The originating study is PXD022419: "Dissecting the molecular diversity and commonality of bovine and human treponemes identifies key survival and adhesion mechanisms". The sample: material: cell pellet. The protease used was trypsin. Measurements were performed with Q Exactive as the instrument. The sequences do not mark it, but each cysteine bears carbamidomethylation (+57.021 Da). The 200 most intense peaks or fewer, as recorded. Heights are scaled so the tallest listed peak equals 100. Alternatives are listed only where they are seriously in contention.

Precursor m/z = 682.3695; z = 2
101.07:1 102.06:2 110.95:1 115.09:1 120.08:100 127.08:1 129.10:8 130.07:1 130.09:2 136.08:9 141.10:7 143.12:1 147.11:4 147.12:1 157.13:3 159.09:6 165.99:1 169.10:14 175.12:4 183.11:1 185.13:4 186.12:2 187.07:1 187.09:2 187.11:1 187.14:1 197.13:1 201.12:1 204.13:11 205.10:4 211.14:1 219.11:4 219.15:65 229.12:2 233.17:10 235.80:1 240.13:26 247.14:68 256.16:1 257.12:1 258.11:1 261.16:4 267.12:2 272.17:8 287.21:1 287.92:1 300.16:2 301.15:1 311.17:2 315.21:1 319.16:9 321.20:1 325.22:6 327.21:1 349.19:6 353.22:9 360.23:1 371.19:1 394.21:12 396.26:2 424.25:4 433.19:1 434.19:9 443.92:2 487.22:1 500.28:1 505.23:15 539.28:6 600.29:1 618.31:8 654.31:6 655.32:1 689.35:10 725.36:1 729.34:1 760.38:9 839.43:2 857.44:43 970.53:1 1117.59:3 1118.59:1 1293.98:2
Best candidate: FVFLPAALADDGK
Estimated confidence: secure, 99%
Formula: C65H98N14O18
Monoisotopic mass: 1362.7184 Da
Share of listed intensity explained: 84%
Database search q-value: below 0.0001
Observed mass: 1362.724 Da
Order not fixed by the main ion series: F1-V2
Interpreted peaks: 120.08 = F immonium, 129.10 = y1-H2O, 130.09 = y1-NH3, 141.10 = int. PA-CO, 147.11 = y1, 157.13 = int. AL-CO, 169.10 = int. PA, 185.13 = int. AL, 186.12 = y2-H2O, 187.07 = int. AD, 187.11 = y2-NH3, 204.13 = y2, 211.14 = int. LP, 219.15 = a2, 233.17 = int. FL-CO, 240.13 = int. PAA, 247.14 = b2, 256.16 = int. AAL, 261.16 = int. FL, 300.16 = int. LAD, 301.15 = y3-H2O, 319.16 = y3, 353.22 = int. LPAA, 371.19 = int. ALAD, 394.21 = b3, 424.25 = int. PAALA, 434.19 = y4, 487.22 = y5-H2O, 505.23 = y5, 539.28 = int. PAALAD, 618.31 = y6, 689.35 = y7, 760.38 = y8, 839.43 = y9-H2O, 857.44 = y9, 970.53 = y10, 1117.59 = y11, 1118.59 = y11 iso1